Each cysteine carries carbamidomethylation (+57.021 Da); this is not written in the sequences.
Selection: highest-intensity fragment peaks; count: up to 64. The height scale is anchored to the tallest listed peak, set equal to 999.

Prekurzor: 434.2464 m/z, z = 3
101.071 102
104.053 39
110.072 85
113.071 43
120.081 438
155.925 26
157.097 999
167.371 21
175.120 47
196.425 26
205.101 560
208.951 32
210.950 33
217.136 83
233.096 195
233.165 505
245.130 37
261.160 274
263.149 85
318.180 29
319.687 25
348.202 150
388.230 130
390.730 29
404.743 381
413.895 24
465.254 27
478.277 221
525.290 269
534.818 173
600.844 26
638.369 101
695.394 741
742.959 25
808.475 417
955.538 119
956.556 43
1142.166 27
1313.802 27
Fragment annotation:
mz,ion
175.120,y1 +R
388.230,y3 +NV
525.290,y4 +H
263.149,y4 2+
638.369,y5 +L
319.687,y5 2+
695.394,y6 +G
348.202,y6 2+
808.475,y7 +L
404.743,y7 2+
955.538,y8 +F
478.277,y8 2+
534.818,y9 2+ +L
233.096,b2 +TM
205.101,a2
318.180,a3
217.136,ML-CO internal
233.165,LF-CO internal
245.130,ML internal
261.160,LF internal
104.053,imm(M)
110.072,imm(H)
120.081,imm(F)
Rank 1: TMLFLGLHNVR (confidence 99%)
Mods: none
Chemical formula: C59H97N17O14S
Error: +4.0 ppm
Bond coverage: 8 of 10
Protein match: Aspartate--tRNA ligase, cytoplasmic (DARS1, P14868)
Observed mass: 1299.717 Da
Order not fixed by the main ion series: T1-M2, N9-V10

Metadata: Taxon: Homo sapiens. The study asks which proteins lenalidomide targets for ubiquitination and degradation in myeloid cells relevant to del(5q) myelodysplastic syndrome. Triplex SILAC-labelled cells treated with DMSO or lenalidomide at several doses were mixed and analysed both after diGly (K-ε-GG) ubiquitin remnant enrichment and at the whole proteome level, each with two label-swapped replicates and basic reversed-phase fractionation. Fragmentation technique: HCD.